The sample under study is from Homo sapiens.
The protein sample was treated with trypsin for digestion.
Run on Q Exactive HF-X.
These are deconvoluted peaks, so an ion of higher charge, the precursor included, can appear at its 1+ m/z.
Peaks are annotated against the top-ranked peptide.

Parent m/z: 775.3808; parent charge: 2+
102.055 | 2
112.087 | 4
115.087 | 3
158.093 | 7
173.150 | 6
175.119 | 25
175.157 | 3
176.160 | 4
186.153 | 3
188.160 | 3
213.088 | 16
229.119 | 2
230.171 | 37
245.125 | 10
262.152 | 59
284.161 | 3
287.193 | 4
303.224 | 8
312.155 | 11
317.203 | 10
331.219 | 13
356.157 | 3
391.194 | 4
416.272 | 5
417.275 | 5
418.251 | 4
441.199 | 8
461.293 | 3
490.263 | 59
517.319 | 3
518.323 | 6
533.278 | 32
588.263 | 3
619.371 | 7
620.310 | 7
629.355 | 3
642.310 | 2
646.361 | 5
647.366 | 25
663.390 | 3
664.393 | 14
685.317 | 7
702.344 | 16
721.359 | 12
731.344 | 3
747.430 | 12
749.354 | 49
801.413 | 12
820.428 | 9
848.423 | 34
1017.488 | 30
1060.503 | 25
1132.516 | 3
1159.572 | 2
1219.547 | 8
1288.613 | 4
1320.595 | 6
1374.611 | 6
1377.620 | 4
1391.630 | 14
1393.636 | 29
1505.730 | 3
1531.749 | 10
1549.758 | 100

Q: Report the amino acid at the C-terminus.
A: It is arginine (R).

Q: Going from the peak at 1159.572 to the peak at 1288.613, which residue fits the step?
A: The gap equals 129.041 and corresponds to glutamate (E), which has a residue mass of 129.043.

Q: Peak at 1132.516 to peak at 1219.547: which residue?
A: The spacing of 87.031 matches serine (S), whose residue mass is 87.032.

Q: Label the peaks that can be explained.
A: 175.119: y1 +R | 262.152: y2 +S | 391.194: y3 +E | 490.263: y4 +V | 702.344: y6 +PD | 801.413: y7 +V | 1017.488: y9 +SE | 1132.516: y10 +D | 1219.547: y11 +S | 331.219: b1 +[TMT6plex]-T | 418.251: b2 +S | 533.278: b3 +D | 620.310: b4 +S | 749.354: b5 +E | 848.423: b6 +V | 1060.503: b8 +PD | 1159.572: b9 +V | 1288.613: b10 +E | 158.093: y1-NH3 | 245.125: y2-NH3 | 588.263: y5-NH3 | 685.317: y6-NH3 | 731.344: b5-H2O | 303.224: a1 | 721.359: a5 | 820.428: a6 | 1549.758: precursor | 213.088: int(PD) | 229.119: int(EV) | 312.155: int(VPD) | 441.199: int(EVPD) | 102.055: Imm-E | 112.087: Imm-R-NH3 | 230.171: intact tag

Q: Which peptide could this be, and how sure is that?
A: [TMT6plex]-TSDSEVPDVESR
Confidence: 99%
Other contenders: none close

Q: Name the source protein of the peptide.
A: Protein phosphatase 1 regulatory subunit 21 (PPP1R21, Q6ZMI0), residues 652 to 663.

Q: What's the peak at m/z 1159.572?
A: The peak at m/z 1159.572 belongs to b9, i.e. the first 9 residues (TSDSEVPDV), charge 1+.

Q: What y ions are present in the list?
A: y1, y2, y3, y4, y6, y7, y9, y10 and y11.

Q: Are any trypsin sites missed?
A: None present.